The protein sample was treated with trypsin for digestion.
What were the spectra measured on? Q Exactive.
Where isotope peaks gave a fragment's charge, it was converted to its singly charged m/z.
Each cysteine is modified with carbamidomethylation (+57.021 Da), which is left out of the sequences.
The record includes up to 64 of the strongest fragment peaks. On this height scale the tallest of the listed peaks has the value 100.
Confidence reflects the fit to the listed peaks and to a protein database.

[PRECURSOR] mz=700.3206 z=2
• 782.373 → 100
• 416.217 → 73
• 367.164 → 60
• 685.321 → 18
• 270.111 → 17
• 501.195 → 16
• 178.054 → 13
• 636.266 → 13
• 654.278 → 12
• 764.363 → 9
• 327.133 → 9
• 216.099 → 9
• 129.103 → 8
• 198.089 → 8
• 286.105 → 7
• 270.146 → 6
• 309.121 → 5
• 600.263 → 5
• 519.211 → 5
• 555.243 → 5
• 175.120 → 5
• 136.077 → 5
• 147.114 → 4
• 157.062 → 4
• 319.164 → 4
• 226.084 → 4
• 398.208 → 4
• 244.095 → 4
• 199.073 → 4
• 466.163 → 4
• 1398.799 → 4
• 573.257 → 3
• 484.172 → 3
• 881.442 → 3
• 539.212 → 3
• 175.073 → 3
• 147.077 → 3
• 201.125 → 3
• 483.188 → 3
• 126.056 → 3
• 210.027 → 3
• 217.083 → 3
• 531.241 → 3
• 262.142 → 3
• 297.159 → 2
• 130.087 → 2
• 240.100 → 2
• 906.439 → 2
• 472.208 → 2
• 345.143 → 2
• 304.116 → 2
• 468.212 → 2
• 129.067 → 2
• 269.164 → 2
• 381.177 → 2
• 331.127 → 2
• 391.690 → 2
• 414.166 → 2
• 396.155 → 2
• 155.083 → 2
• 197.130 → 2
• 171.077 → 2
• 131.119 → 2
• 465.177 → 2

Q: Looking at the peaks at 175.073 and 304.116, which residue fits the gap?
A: Gap: 129.043 | Match: glutamate (E) | Residue mass: 129.043

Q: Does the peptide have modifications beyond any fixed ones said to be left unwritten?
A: No, nothing to report.

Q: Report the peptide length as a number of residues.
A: The peptide is 14 residues long.

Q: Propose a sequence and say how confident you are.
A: SSENTVPPGDPGDK [near certain, 99%]

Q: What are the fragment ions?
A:
y(1)-18	129.103
y(1)-17	130.087
a(2)	147.077
y(1)	147.114
internal PG	155.083
b(2)-18	157.062
b(2)	175.073
internal VP	197.130
internal NT-18	198.089
internal SE-18	199.073
internal TV	201.125
internal NT	216.099
internal SE	217.083
internal EN-18	226.084
internal EN	244.095
y(2)	262.142
internal PGD	270.111
b(3)-18	286.105
b(3)	304.116
y(3)	319.164
internal GDPG	327.133
internal SEN	331.127
internal ENT	345.143
internal PPGD	367.164
y(8)^2	391.690
y(4)-18	398.208
y(4)	416.217
b(5)-18	501.195
b(5)	519.211
y(5)	531.241
internal PGDPGD	539.212
b(6)-18	600.263
y(7)	685.321
y(8)-18	764.363
y(8)	782.373
y(9)	881.442

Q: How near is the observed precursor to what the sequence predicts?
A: By calculation the m/z is 700.3204, which means an error of +0.2 ppm.

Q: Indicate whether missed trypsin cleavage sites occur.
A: Missed sites: 0.

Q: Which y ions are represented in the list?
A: y1, y2, y3, y4, y5, y7, y8 and y9.